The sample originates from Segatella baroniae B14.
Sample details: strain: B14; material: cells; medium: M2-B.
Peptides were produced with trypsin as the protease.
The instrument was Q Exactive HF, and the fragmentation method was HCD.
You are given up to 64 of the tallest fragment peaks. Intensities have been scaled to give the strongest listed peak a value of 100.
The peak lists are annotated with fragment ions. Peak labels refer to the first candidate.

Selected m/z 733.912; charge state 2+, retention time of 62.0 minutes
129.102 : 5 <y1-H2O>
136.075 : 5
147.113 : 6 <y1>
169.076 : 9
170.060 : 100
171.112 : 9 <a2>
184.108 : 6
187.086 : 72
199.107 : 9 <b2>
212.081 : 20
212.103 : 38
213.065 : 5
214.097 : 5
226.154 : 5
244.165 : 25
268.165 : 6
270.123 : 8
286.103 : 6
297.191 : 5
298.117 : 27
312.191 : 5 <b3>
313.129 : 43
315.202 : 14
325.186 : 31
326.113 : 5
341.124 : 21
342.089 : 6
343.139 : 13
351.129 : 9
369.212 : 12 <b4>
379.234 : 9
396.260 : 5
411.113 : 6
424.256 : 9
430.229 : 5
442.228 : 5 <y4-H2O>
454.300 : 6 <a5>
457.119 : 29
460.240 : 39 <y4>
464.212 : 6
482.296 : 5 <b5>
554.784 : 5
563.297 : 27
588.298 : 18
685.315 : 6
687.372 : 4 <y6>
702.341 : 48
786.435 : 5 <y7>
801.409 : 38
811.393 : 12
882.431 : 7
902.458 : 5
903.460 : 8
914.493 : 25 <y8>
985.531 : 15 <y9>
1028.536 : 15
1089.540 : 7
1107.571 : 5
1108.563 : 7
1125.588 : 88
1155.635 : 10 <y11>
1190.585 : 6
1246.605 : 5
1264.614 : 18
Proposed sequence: TPLGIAQVNIPTDK, 90%
Chemical formula: C65H111N17O21 | Bonds covered: 9 of 13 | Source protein: Uracil phosphoribosyltransferase (upp, D8DZS5) | Protein's organism: Segatella baroniae | Observed mass: 1465.809 Da